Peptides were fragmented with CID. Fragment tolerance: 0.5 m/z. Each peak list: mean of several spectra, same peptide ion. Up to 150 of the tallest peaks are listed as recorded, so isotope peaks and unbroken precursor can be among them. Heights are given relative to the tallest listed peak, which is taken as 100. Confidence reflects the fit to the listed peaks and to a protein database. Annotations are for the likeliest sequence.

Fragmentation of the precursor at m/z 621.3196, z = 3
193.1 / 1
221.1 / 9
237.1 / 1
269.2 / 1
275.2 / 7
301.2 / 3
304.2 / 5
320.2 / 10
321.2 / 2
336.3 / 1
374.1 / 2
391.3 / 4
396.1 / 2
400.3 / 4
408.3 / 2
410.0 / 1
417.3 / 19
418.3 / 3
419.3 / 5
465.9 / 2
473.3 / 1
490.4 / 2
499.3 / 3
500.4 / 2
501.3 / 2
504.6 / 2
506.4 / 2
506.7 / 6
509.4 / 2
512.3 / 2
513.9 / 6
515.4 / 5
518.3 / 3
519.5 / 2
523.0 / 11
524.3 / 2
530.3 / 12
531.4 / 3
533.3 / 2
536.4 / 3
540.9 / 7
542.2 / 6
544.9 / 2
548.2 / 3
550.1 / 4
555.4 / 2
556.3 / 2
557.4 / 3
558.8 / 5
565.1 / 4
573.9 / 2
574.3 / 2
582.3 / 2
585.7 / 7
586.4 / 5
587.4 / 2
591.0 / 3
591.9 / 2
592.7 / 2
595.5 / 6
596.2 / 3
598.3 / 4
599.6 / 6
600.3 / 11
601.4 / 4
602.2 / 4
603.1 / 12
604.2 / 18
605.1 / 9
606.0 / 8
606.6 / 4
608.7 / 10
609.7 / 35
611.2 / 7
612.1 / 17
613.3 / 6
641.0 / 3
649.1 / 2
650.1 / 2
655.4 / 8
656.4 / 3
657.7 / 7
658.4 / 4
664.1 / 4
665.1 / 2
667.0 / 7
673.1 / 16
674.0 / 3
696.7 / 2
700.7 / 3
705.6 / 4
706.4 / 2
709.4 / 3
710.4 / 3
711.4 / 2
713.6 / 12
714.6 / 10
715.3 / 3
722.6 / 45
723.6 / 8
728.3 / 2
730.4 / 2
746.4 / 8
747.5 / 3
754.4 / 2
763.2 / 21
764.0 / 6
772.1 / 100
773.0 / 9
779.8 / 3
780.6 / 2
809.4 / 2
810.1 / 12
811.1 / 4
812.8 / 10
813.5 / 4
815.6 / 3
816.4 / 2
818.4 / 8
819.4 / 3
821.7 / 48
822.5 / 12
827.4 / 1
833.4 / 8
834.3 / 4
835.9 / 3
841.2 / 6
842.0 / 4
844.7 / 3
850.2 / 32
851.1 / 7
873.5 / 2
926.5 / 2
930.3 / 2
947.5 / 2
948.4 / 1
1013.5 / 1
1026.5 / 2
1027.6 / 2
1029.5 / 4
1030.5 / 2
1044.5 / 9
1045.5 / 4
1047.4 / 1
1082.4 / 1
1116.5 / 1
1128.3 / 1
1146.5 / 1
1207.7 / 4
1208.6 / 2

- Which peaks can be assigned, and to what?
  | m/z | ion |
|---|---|
| 304.2 | y_2 |
| 417.3 | y_3 |
| 530.3 | y_4 |
| 746.4 | y_6 |
| 833.4 | y_7 |
| 947.5 | y_8 |
| 1044.5 | y_9 |
| 523.0 | y_9^2 |
| 1207.7 | y_10 |
| 604.2 | y_10^2 |
| 673.1 | y_11^2 |
| 722.6 | y_12^2 |
| 772.1 | y_13^2 |
| 821.7 | y_14^2 |
| 850.2 | y_15^2 |
| 221.1 | b_2 |
| 320.2 | b_3 |
| 419.3 | b_4 |
| 518.3 | b_5 |
| 655.4 | b_6 |
| 818.4 | b_7 |
| 1029.5 | b_9 |
| 600.3 | y_5-NH3 |
| 713.6 | y_12-H2O^2 |
| 418.3 | y_3 M+1 |
| 531.4 | y_4 M+1 |
| 601.4 | y_5-NH3 M+1 |
| 656.4 | b_6 M+1 |
| 747.5 | y_6 M+1 |
| 819.4 | b_7 M+1 |
| 834.3 | y_7 M+1 |
| 948.4 | y_8 M+1 |
| 1030.5 | b_9 M+1 |
| 1045.5 | y_9 M+1 |
| 1208.6 | y_10 M+1 |

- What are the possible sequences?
    YGVVVHYPNSESLIER (99%)

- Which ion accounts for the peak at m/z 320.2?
  What appears at m/z 320.2 is b_3, namely the first 3 residues (YGV), charge 1+.

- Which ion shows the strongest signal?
  The ion at m/z 772.1 is y_13^2, corresponding to the last 13 residues (VVHYPNSESLIER), charge 2+.

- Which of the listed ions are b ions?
  b2, b3, b4, b5, b6, b7 and b9.

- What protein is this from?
  Mannose-1-phosphate guanyltransferase (mpg1, O74484), residues 144 to 159.